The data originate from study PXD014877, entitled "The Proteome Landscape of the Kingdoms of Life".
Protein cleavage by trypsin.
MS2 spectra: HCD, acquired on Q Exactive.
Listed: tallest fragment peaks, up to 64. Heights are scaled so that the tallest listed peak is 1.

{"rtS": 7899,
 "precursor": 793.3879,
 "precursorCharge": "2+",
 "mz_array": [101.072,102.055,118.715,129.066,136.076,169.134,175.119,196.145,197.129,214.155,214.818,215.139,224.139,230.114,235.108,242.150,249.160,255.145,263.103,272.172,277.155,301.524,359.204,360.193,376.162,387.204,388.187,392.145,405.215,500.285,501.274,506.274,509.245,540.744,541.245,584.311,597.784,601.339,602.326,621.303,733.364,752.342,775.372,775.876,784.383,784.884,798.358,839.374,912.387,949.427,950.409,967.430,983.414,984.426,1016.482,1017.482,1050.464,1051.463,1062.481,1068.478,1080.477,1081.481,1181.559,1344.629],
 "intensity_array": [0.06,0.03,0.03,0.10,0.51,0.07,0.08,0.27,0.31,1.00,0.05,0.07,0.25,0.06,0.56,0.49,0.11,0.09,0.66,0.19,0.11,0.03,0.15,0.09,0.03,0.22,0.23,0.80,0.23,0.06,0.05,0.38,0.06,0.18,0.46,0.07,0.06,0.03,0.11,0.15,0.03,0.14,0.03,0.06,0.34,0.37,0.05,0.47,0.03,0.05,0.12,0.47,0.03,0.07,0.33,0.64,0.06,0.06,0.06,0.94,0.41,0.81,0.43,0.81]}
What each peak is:
y1+	175.119
y2+	272.172
y3+	359.204
y4+	506.274
y5+	621.303
y6+	752.342
y7+	839.374
y8+	967.430
y9+	1068.478
y10+	1181.559
y11+	1344.629
b2+	242.150
b3+	405.215
y2-NH3+	255.145
y8-H2O+	949.427
y8-NH3+	950.409
y9-H2O+	1050.464
y9-NH3+	1051.463
b2-H2O+	224.139
b3-H2O+	387.204
b3-NH3+	388.187
b4-H2O+	500.285
b4-NH3+	501.274
b5-H2O+	601.339
b5-NH3+	602.326
a1+	101.072
a2+	214.155
parent-H2O++	784.383
int(LT-H2O)	197.129
int(LT)	215.139
int(TQ)	230.114
int(FS)	235.108
int(IY-CO)	249.160
int(DF)	263.103
int(IY)	277.155
immonium Y	136.076
parent-H2O++ isotope	784.884
Best candidate: QIYLTQSMDFSPR - almost certain
Chemical formula: C70H108N18O22S
Precursor error: +0.4 ppm
Intensity explained: 68%
Cleavages seen: 11 of 12
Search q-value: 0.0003
Protein: U3 small nucleolar RNA-associated protein 18 homolog (UTP18, A0A8V1AGS5)
Taxon: Gallus gallus
Measured neutral mass: 1584.761 Da